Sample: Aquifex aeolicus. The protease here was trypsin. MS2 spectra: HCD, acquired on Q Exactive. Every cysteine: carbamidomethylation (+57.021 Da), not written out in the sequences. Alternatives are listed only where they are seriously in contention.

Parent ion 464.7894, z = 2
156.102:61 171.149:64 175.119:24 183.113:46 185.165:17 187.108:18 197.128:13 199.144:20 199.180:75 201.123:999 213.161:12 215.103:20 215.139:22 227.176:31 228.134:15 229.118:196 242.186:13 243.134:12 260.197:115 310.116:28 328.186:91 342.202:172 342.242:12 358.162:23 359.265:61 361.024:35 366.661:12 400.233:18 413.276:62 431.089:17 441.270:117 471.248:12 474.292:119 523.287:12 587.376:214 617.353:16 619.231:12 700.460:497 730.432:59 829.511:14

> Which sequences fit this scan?
#1 DILIDVLK, 0.99

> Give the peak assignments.
201.123 [a2], 700.460 [y6], 587.376 [y5], 229.118 [b2], 342.202 [b3], 474.292 [y4], 441.270 [internal LIDV], 260.197 [y2], 328.186 [internal IDV], 199.180 [internal IL-CO], 359.265 [y3], 227.176 [internal IL], 215.103 [internal DV], 187.108 [internal DV-CO], 185.165 [internal VL-CO], 242.186 [y2-H2O], 213.161 [internal VL], 342.242 [y3-NH3]

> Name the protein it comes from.
NADH-quinone oxidoreductase subunit C/D 1 (nuoC1, O66826), residues 35 to 42.

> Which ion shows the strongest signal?
m/z 201.123 is due to a2, that is, the first 2 residues (DI), charge 1+, minus CO.

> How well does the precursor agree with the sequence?
The calculated m/z is 464.7893, so the error is +0.2 ppm.